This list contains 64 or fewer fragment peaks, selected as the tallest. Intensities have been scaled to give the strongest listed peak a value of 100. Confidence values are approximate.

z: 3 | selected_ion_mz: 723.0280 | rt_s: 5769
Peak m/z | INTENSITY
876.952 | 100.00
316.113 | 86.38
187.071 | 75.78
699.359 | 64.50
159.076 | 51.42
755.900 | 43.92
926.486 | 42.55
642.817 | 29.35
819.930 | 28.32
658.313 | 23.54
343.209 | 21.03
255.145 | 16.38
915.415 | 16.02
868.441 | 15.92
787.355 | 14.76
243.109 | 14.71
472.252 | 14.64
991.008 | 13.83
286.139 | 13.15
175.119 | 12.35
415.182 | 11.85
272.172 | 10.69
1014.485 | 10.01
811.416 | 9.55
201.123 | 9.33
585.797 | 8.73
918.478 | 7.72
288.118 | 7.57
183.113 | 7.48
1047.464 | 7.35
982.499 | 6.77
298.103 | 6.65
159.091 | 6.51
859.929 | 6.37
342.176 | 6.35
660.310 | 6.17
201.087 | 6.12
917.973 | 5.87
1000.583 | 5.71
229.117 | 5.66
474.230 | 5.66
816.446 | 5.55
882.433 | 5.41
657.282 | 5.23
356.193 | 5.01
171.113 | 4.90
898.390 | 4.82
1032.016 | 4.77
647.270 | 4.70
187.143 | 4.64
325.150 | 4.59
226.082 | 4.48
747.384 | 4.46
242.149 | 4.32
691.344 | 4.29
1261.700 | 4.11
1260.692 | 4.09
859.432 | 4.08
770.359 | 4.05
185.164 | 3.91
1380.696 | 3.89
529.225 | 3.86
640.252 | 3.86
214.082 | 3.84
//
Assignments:
175.119 y1
272.172 y2
343.209 y3
472.252 y4
658.313 y6
787.355 y7
915.415 y8
1014.485 y9
585.797 y10(2+)
642.817 y11(2+)
699.359 y12(2+)
755.900 y13(2+)
819.930 y14(2+)
876.952 y15(2+)
926.486 y16(2+)
991.008 y17(2+)
187.071 b2
316.113 b3
415.182 b4
529.225 b5
657.282 b6
770.359 b7
255.145 y2-NH3
898.390 y8-NH3
747.384 y13-NH3(2+)
811.416 y14-NH3(2+)
868.441 y15-NH3(2+)
917.973 y16-NH3(2+)
982.499 y17-NH3(2+)
298.103 b3-H2O
640.252 b6-NH3
159.076 a2
288.118 a3
201.087 internal AE
201.123 internal EV-CO
229.117 internal EV
242.149 internal QI
243.109 internal NQ
342.176 internal VNQ
356.193 internal NQI
918.478 y16-NH3(2+)+i
Sequence: DAEVNQILNRVQEGEEAPR [near certain]
Molecular formula: C89H147N29O34
Monoisotopic mass: 2166.0665 Da
Mass error: -2.0 ppm
Cleavages seen: 16 of 18
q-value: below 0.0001
Protein: Transcription termination/antitermination protein NusG (nusG, Q5LMP7)
Residues: 100-118
Species: Ruegeria pomeroyi

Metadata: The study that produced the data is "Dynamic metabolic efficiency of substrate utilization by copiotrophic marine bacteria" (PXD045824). Organisms in this study: Alteromonas macleodii and Ruegeria pomeroyi DSS-3. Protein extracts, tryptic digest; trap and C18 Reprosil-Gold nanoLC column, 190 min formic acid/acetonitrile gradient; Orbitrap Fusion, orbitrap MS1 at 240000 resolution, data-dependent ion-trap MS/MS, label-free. The sample: strain: DSS-3; material: cells; medium: acetate. The digestion used trypsin. What were the spectra measured on? Orbitrap Fusion.